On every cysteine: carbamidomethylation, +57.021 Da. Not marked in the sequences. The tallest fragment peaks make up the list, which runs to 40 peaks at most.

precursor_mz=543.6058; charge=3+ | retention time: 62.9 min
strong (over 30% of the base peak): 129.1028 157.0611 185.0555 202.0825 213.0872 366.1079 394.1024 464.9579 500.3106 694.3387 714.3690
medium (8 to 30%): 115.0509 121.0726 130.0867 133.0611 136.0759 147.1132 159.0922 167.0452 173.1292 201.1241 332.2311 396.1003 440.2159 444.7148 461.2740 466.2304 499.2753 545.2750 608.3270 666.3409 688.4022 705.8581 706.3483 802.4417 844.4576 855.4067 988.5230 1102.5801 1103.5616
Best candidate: SNPDINWNNLEGKK
Conf.: almost certain, 99%
Modifications: none | Elemental formula: C70H109N21O24 | Calculated monoisotopic mass: 1627.7954 Da | Error: +0.1 ppm | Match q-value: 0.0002 | Precursor neutral mass: 1627.796 Da
Matched peaks: 714.3690 (y12^2); 202.0825 (b2); 185.0555 (b2-NH3); 129.1028 (y1-H2O); 802.4417 (y7); 147.1132 (y1); 988.5230 (y8); 705.8581 (y12-NH3^2); 1102.5801 (y9); 608.3270 (y10^2); 688.4022 (y6); 440.2159 (internal NPDI); 159.0922 (imm(W)); 461.2740 (y4); 332.2311 (y3); 130.0867 (y1-NH3)

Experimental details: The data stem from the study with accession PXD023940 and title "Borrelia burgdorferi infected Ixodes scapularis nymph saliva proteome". Saliva collected into 2% pilocarpine-PBS; about 2 µg protein digested in-solution with trypsin in 2 M urea, reduced with TCEP, alkylated with iodoacetamide; nanoflow LC-MS/MS on a Q Exactive; spectral counting (NSAF). Experimental condition: organism: Ixodes scapularis; material: saliva. The protein sample was treated with trypsin for digestion. Acquisition was done on Q Exactive.